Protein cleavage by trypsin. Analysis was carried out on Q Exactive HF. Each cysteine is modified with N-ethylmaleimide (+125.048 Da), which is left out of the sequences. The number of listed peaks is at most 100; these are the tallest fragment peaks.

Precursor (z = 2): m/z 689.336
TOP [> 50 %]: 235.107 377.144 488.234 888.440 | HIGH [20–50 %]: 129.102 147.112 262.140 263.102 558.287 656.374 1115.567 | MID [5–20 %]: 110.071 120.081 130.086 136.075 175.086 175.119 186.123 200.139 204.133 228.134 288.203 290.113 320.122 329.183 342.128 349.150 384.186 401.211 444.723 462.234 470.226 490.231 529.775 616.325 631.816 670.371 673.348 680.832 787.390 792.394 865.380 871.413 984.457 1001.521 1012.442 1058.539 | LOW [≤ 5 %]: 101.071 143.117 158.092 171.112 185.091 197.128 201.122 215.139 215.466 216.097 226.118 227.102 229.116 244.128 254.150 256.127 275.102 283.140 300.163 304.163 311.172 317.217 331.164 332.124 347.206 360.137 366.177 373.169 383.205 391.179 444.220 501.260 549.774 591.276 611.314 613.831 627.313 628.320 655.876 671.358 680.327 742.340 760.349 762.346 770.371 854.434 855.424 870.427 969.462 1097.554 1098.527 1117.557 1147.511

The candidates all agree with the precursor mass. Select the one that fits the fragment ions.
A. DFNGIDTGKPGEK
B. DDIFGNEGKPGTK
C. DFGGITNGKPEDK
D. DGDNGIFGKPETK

C. For the b and y ions, the match counts are 8 for A, 2 for B, 22 for C and 2 for D.

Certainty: high
Ions assigned: y1 147.112, y2 262.140, y3 391.179, y4 488.234, y5 616.325, y6 673.348, y7 787.390, y8 888.440, y8^2 444.723, y9 1001.521, y9^2 501.260, y10 1058.539, y10^2 529.775, y11 1115.567, y11^2 558.287, y12^2 631.816, b2 263.102, b3 320.122, b4 377.144, b5 490.231, b6 591.276, b8 762.346, y1-H2O 129.102, y1-NH3 130.086, y2-H2O 244.128, y3-H2O 373.169, y4-H2O 470.226, y7-NH3 770.371, y8-H2O 870.427, y8-NH3 871.413, y11-H2O 1097.554, b11-H2O 1098.527, a2 235.107, a4 349.150, a5 462.234, p-H2O^2 680.327, int. GI-CO 143.117, int. GI 171.112, int. GK 186.123, int. IT-H2O 197.128, int. IT 215.139, int. TN 216.097, int. PE 227.102, int. GGI 228.134, int. NGK 300.163, int. ITN-H2O 311.172, int. ITN 329.183, int. PED 342.128, int. TNGK 401.211, imm F 120.081, p-H2O^2+i 680.832